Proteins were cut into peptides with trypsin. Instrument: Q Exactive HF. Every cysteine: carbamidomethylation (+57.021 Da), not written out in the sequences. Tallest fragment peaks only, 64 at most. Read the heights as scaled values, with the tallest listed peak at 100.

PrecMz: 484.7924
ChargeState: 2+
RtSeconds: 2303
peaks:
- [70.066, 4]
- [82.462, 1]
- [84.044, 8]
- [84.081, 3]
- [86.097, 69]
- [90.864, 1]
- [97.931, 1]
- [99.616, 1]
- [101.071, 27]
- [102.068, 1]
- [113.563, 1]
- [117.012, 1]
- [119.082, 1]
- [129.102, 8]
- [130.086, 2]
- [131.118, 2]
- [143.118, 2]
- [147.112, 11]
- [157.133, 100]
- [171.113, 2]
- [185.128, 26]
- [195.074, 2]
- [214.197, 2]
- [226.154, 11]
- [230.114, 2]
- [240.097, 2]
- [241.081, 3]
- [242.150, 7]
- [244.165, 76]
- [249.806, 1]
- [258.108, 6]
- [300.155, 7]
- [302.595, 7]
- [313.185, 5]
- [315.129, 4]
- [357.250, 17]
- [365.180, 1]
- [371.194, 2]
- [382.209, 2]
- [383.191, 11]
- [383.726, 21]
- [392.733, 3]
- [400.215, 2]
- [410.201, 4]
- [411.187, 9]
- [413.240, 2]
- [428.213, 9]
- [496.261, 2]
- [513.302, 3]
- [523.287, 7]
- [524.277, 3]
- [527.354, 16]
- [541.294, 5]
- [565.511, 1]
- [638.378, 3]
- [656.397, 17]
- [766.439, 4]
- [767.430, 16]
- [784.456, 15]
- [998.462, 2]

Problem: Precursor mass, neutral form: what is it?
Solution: 967.570 Da = 2 × (m/z − 1.00728).

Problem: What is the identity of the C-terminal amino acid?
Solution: Lysine, i.e. K.

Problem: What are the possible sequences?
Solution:
- ALQEGLLPK 99%

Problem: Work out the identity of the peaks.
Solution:
- imm(P), 70.066
- imm(E-H2O), 84.044
- imm(K-NH3), 84.081
- imm(L/I), 86.097
- imm(Q), 101.071
- y1-H2O, 129.102
- y1-NH3, 130.086
- int. GL-CO, 143.118
- y1, 147.112
- a2, 157.133
- int. GL, 171.113
- b2, 185.128
- y2-H2O, 226.154
- int. QE-CO, 230.114
- int. QE-H2O, 240.097
- int. LQ, 242.150
- y2, 244.165
- int. QE, 258.108
- int. EGL, 300.155
- b3, 313.185
- int. QEG, 315.129
- y3, 357.250
- int. LQE, 371.194
- y7-H2O 2+, 383.726
- y7 2+, 392.733
- int. EGLL, 413.240
- int. LQEG, 428.213
- y5, 527.354
- y6, 656.397
- y7-H2O, 766.439
- y7-NH3, 767.430
- y7, 784.456